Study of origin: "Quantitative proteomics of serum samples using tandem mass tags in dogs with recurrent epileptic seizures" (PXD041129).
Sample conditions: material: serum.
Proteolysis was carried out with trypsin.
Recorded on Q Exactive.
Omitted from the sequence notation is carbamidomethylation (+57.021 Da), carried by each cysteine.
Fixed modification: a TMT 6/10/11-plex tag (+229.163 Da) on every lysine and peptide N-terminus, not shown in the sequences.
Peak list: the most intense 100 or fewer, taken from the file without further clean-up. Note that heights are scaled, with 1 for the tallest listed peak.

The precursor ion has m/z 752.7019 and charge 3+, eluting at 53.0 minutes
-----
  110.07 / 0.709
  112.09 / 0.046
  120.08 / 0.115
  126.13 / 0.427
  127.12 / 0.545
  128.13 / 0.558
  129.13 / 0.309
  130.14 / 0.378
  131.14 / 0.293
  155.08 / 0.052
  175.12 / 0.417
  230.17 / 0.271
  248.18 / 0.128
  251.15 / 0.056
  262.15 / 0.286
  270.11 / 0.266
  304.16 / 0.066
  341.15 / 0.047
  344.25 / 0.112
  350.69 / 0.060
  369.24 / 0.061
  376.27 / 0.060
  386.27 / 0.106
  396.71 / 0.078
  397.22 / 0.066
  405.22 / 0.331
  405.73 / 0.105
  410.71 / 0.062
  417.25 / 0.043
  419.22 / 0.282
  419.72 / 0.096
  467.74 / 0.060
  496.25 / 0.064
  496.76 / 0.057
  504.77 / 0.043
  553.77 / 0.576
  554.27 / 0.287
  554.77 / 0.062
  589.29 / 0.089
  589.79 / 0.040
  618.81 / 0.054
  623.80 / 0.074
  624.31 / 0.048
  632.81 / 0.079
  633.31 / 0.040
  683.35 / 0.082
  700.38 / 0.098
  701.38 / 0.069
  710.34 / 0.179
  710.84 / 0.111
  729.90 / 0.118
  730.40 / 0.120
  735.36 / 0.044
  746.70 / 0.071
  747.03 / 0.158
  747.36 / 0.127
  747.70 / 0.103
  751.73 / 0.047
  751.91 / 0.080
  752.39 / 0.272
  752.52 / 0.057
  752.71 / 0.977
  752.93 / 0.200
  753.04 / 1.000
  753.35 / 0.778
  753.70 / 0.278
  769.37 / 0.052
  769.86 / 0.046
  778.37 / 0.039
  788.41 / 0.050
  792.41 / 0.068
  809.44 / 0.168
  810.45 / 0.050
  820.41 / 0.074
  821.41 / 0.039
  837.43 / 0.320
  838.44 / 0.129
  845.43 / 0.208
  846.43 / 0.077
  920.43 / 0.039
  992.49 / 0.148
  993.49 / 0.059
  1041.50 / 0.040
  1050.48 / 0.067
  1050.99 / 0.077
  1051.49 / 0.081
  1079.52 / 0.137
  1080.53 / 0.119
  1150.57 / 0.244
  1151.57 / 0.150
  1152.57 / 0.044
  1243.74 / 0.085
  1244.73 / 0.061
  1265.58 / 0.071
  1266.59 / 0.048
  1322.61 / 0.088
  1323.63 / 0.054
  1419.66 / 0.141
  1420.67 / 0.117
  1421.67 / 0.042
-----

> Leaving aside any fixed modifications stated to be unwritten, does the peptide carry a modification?
No reportable modification.

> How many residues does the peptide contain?
The peptide is 18 residues long.

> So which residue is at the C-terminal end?
Arginine, i.e. R.

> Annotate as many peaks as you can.
753.04 prec^3+i; 752.71 prec^3; 110.07 H immonium; 553.77 b8^2; 128.13 reporter; 127.12 reporter; 126.13 reporter; 175.12 y1; 130.14 reporter; 837.43 b5; 129.13 reporter; 131.14 reporter; 554.27 b8^2+i; 419.22 b5^2; 230.17 cleaved tag; 270.11 PGD internal; 1150.57 y10; 845.43 y7; 710.34 y13^2; 809.44 a5; 747.03 prec-17^3; 1151.57 y10+i; 992.49 y8; 1419.66 y13; 1079.52 y9; 838.44 b5+i; 747.36 prec-17^3+i; 1080.53 y9+i; 1420.67 y13+i; 120.08 F immonium; 710.84 y13^2+i; 386.27 b1; 747.70 prec-17^3+2i; 700.38 b4; 419.72 b5^2+i; 589.29 b9^2; 1322.61 y12; 683.35 b4-17; 632.81 b10^2; 846.43 y7+i; 623.80 b10-18^2; 820.41 b5-17; 746.70 prec-18^3; 1265.58 y11; 701.38 b4+i; 304.16 y2; 496.25 b7^2; 554.77 b8^2+2i; 410.71 b5-17^2; 350.69 b4^2; 467.74 b6^2; 993.49 y8+i; 496.76 b7^2+i; 251.15 HL internal; 155.08 PG internal; 769.37 b13-18^2; 810.45 a5+i; 788.41 y6; 624.31 b10-18^2+i; 1266.59 y11+i; 341.15 PGDA internal; 112.09 R-17 immonium; 769.86 b13-18^2+i; 1152.57 y10+2i; 417.25 y3; 1421.67 y13+2i; 633.31 b10^2+i; 1041.50 b17^2; 589.79 b9^2+i; 821.41 b5-17+i; 778.37 b13^2; 920.43 b15^2

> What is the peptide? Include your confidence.
RPCGHPGDASFGSFHLER
Confidence in the match: 99%

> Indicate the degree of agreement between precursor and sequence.
A theoretical m/z of 752.7025 puts the error at -0.8 ppm.

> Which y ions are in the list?
y1, y2, y3, y6, y7, y8, y9, y10, y11, y12 and y13.